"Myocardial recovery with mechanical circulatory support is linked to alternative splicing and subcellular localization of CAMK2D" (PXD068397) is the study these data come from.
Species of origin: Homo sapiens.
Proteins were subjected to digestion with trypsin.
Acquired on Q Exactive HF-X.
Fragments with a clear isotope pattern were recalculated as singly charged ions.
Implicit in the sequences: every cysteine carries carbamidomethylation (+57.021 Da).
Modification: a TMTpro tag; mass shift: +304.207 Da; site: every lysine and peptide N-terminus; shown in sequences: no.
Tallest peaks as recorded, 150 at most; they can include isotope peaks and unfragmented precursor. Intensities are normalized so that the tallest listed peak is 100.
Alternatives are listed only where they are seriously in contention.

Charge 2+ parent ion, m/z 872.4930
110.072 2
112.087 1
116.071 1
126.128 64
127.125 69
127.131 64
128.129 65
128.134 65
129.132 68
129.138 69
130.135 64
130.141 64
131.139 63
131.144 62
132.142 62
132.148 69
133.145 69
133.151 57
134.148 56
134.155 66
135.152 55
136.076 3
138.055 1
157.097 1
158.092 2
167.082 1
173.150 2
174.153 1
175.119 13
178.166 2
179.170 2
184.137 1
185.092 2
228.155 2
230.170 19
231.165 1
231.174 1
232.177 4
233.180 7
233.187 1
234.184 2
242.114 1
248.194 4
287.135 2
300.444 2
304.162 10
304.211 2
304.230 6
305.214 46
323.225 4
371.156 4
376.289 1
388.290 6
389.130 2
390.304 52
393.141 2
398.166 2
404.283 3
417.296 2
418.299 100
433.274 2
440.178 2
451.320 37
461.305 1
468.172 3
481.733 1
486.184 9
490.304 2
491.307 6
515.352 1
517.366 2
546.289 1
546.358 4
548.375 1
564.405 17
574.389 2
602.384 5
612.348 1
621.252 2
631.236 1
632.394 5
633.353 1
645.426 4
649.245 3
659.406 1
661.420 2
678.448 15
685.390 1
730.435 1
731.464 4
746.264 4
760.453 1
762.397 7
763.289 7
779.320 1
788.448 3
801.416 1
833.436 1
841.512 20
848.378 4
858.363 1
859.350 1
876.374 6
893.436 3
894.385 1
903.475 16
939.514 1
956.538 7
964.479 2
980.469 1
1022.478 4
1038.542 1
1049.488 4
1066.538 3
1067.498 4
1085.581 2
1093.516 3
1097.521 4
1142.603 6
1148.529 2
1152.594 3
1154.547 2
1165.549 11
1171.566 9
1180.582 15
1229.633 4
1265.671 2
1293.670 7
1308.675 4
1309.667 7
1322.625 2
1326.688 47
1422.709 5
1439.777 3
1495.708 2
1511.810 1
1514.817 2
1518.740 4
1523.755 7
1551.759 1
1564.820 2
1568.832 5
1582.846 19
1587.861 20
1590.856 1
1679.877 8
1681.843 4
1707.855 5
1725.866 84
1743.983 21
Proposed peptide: LPSGEDYNLK, 0.99
Calculated mass: 1742.9700 Da
Precursor mass error: +0.8 ppm
Intensity explained: 80%
Observed mass: 1742.971 Da
Order not fixed by the main ion series: none
Marked peaks:
- 418.299: b1
- 133.145: reporter ion
- 132.148: reporter ion
- 129.138: reporter ion
- 127.125: reporter ion
- 129.132: reporter ion
- 134.155: reporter ion
- 128.129: reporter ion
- 128.134: reporter ion
- 126.128: reporter ion
- 130.135: reporter ion
- 127.131: reporter ion
- 130.141: reporter ion
- 131.139: reporter ion
- 131.144: reporter ion
- 132.142: reporter ion
- 133.151: reporter ion
- 134.148: reporter ion
- 135.152: reporter ion
- 390.304: a1
- 1326.688: y9
- 305.214: whole tag
- 451.320: y1
- 1743.983: p
- 841.512: y4
- 564.405: y2
- 903.475: b6
- 678.448: y3
- 1180.582: b8
- 486.184: internal-PSGED
- 1309.667: y9-NH3
- 1293.670: b9
- 956.538: y5
- 1142.603: y7
- 602.384: b3
- 371.156: internal-PSGE
- 1229.633: y8
- 1308.675: y9-H2O
- 788.448: b5
- 649.245: internal-PSGEDY
- 136.076: immonium Y
- 1066.538: b7
- 1152.594: a8
- 185.092: internal-PS
- 389.130: internal-SGED
- 574.389: a3
- 661.420: y3-NH3
- 1265.671: a9
- 1085.581: y6
- 393.141: internal-DYN
- 242.114: internal-PSG
- 760.453: a5
- 1038.542: a7
- 515.352: b2
- 157.097: internal-PS-CO
- 659.406: b4
- 167.082: internal-PS-H2O
- 939.514: y5-NH3